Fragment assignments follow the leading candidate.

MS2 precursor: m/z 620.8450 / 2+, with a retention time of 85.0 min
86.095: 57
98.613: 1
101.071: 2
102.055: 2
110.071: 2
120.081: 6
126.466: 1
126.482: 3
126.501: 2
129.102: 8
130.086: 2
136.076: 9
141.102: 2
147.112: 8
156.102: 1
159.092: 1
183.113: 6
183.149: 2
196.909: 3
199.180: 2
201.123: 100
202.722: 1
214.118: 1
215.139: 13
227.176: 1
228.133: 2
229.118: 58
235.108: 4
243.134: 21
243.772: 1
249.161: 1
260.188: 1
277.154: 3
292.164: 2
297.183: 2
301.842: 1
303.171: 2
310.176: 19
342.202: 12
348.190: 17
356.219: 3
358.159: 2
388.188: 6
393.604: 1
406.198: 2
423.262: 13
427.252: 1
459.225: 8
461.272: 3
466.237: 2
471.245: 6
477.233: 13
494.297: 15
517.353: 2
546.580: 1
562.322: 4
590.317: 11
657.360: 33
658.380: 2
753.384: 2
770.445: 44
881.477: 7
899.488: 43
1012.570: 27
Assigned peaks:
m/z 86.095: immonium L/I
m/z 102.055: immonium E
m/z 129.102: y1-H2O
m/z 130.086: y1-NH3
m/z 136.076: immonium Y
m/z 147.112: y1
m/z 199.180: internal-LL-CO
m/z 201.123: a2
m/z 215.139: internal-LE-CO
m/z 227.176: internal-LL
m/z 229.118: b2
m/z 235.108: internal-YA
m/z 243.134: internal-LE
m/z 249.161: internal-IY-CO
m/z 277.154: internal-IY
m/z 292.164: y2-H2O
m/z 310.176: y2
m/z 342.202: b3
m/z 348.190: internal-IYA
m/z 356.219: internal-LLE
m/z 388.188: internal-EIY-H2O
m/z 406.198: internal-EIY
m/z 423.262: y3
m/z 461.272: internal-IYAL
m/z 471.245: b4
m/z 477.233: internal-EIYA
m/z 494.297: y4
m/z 657.360: y5
m/z 770.445: y6
m/z 881.477: y7-H2O
m/z 899.488: y7
m/z 1012.570: y8
Leading candidate: DLLEIYALYK
Assignment confidence: confident
Mass error: +0.3 ppm
Explained intensity: 87%
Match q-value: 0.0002
Protein: ACB domain-containing protein (SMACR_01001, A0A8S8ZKQ8)
Residues: 23-32
Precursor neutral mass: 1239.675 Da
Peptide ends: one end was not made by the enzyme
Residues whose order the peaks leave open: D1-L2

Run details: Sample: Sordaria macrospora. Experimental condition: strain: R19027 (wild type); genotype: wild type; genome: PRJNA391581; material: mycelium; time: 7 days; medium: BMM liquid medium; method: trypsin digestion, pH 8. Proteins were cut into peptides with trypsin.